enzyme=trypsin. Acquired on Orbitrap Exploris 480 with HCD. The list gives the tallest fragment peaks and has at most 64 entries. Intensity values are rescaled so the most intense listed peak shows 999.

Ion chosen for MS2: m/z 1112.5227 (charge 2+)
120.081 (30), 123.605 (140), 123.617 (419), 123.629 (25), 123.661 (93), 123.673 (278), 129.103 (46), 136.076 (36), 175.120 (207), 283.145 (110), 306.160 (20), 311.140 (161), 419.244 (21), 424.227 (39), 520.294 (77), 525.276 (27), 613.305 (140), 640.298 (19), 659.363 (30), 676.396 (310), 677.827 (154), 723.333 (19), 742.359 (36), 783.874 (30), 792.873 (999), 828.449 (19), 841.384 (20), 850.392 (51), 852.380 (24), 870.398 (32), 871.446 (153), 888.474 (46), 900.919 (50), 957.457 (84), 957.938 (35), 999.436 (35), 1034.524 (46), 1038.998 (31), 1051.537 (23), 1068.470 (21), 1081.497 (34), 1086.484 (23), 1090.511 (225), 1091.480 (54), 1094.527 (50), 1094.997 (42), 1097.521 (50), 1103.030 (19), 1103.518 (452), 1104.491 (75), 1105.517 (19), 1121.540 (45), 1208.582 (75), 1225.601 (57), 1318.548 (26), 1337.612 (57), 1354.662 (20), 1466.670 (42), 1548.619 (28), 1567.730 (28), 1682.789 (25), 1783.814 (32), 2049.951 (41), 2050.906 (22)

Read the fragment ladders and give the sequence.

The uncharged mass of the precursor at m/z 1112.5227 (2+) is 2223.031 Da.

y ladder (C-terminus first), start = water + proton (19.018):
y1 175.120: +156.102 = R
y2 306.160: +131.040 = M
y3 419.244: +113.084 = L/I
y4 520.294: +101.050 = T
y5 676.396: +156.102 = R
y7 888.474: +212.078 = a gap, perhaps D + P
y8 1051.537: +163.063 = Y
y10 1225.601: +174.064 = a gap, perhaps A + C, or S + S
y11 1354.662: +129.061 = E
Delta mass, final y ion to intact peptide (MH+): 869.38 = a gap (residues unknown)

Starting from a proton (1.007), the b series reads from the N-terminus:
b2 311.140: +310.133 = a gap, perhaps F + Y
b3 424.227: +113.087 = L/I
b4 525.276: +101.049 = T
b5 640.298: +115.022 = D
b7 870.398: +230.100 = a gap, perhaps E + T, or M + V
b8 999.436: +129.038 = E
b9 1086.484: +87.048 = S
b 2049.951: +963.467 = a gap (residues unknown)
From the last b ion to the whole peptide (MH+ - H2O): 156.08 = R

Joining the ladders at b 1086.484 and y 1051.537: 87.02 = S

Combined: <gap 310.133>LTD<gap 230.100>ESSY<gap 212.078>RTLMR. These steps give only the mass of each gap. Mass does not tell L from I, so L stands for either.

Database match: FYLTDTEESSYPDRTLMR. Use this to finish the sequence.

310.133: FY, 310.132 by calculation
230.100: TE, 230.090 by calculation
212.078: PD, 212.080 by calculation
Its calculated mass is 2223.015 Da, and the precursor gives 2223.031.

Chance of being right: 99%
Fragment ions: y1 +R 175.120 | y2 +M 306.160 | y3 +L 419.244 | y4 +T 520.294 | y5 +R 676.396 | y7 +PD 888.474 | y8 +Y 1051.537 | y10 +SS 1225.601 | y10(2+) 613.305 | y11 +E 1354.662 | y11(2+) 677.827 | y12(2+) +E 742.359 | y13(2+) +T 792.873 | y14(2+) +D 850.392 | y15(2+) +T 900.919 | y16(2+) +L 957.457 | y17(2+) +Y 1038.998 | b2 +FY 311.140 | b3 +L 424.227 | b4 +T 525.276 | b5 +D 640.298 | b7 +TE 870.398 | b8 +E 999.436 | b9 +S 1086.484 | b13 1548.619 | b17 2049.951 | y5-17 659.363 | y7-17 871.446 | y8-17 1034.524 | y9-17 1121.540 | y10-17 1208.582 | y11-17 1337.612 | y12-17 1466.670 | y13-17 1567.730 | y13-18(2+) 783.874 | y14-18(2+) 841.384 | y15-17 1783.814 | b6-18 723.333 | b7-18 852.380 | b9-18 1068.470 | b11-18 1318.548 | a2 283.145 | precursor-18(2+) 1103.518 | F immonium 120.081 | Y immonium 136.076